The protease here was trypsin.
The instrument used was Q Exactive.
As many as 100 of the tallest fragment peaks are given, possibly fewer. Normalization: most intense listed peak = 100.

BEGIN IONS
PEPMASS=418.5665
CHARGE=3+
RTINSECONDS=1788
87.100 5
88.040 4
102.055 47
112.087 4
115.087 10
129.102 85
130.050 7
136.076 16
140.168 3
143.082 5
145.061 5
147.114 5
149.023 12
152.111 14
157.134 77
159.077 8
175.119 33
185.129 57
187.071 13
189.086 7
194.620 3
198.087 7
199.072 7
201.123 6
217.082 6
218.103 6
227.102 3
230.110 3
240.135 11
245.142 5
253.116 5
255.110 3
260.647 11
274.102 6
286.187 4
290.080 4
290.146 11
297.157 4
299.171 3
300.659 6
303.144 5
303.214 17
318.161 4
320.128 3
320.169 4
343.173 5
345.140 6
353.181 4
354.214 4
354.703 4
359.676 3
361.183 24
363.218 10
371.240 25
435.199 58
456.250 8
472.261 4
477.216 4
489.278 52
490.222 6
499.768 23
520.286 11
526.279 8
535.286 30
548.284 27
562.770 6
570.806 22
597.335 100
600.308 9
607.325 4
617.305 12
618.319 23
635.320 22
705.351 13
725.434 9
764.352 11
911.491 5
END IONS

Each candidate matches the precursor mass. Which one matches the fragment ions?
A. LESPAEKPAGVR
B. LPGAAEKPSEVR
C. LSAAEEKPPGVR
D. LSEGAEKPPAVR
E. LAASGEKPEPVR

E.

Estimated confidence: firm
Peak labels: 175.119 = y(1), 371.240 = y(3), 597.335 = y(5), 299.171 = y(5)++, 725.434 = y(6), 363.218 = y(6)++, 911.491 = y(8), 456.250 = y(8)++, 499.768 = y(9)++, 535.286 = y(10)++, 570.806 = y(11)++, 185.129 = b(2), 354.214 = y(3)-NH3, 354.703 = y(6)-NH3++, 526.279 = y(10)-H2O++, 157.134 = a(2), 274.102 = internal SGE, 345.140 = internal ASGE, 102.055 = immonium E, 112.087 = immonium R-NH3
Looks chimeric with: YRDLSEADRK [z=3] - 147.114 = y(1), 303.214 = y(2), 320.169 = b(2), 435.199 = b(3), 489.278 = y(4), 548.284 = b(4), 618.319 = y(5), 705.351 = y(6), 764.352 = b(6)